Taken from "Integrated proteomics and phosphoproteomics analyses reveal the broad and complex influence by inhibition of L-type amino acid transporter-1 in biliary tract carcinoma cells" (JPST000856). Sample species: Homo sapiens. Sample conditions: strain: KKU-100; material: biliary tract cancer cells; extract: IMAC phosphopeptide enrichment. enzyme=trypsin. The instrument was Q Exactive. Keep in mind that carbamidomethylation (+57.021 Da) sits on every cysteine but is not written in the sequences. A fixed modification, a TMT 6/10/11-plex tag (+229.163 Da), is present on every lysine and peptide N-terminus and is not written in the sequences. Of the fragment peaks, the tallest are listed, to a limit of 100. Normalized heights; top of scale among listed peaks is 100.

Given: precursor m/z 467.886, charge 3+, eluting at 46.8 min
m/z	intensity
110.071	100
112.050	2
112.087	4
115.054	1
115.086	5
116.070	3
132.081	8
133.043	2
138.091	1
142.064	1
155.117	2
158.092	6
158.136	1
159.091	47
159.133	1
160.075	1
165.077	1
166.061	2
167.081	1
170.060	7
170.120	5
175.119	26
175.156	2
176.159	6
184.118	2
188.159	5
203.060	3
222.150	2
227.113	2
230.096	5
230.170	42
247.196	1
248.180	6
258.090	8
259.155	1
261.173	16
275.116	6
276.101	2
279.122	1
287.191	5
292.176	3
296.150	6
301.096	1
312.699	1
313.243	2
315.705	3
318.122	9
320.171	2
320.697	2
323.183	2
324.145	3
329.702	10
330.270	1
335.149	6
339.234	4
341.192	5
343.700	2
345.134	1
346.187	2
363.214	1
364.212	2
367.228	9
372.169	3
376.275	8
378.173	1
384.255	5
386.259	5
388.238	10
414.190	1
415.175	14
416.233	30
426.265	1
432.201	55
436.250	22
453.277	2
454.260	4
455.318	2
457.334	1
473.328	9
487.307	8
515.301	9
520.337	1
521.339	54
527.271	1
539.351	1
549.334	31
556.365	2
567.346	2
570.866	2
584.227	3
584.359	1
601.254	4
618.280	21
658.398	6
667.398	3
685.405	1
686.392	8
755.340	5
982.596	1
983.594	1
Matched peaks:
ion	m/z
immonium H	110.071
y_3+	432.201
immonium W	159.091
intact tag	230.170
b_3-H3PO4+	549.334
y_1+	175.119
b_2-H3PO4+	436.250
y_4+	618.280
y_3-NH3+	415.175
y_2-NH3+	318.122
b_1+	367.228
internal-PC	258.090
b_4-H3PO4+	686.392
internal-HW-CO	296.150
y_2+	335.149
y_1-NH3+	158.092
internal-PC-CO	230.096
y_5+	755.340
y_4-NH3+	601.254
immonium R-NH3	112.087
a_1+	339.234
internal-HW	324.145
b_4-H3PO4++	343.700
immonium C(cam)	133.043
b_1++	184.118
y_5++	378.173
y_3-H2O+	414.190
Top candidate: HS(+79.97)IHWPCR (0.99)
Modifications: phosphorylation on S2 | Chemical formula: C56[13C]4H90N18[15N]O16PS | Calculated monoisotopic mass: 1400.6376 Da | From protein: X-ray repair cross-complementing protein 5 (XRCC5, P13010) | Location: 243-250 | Protein's organism: Homo sapiens | Residues whose order the peaks leave open: S2-I3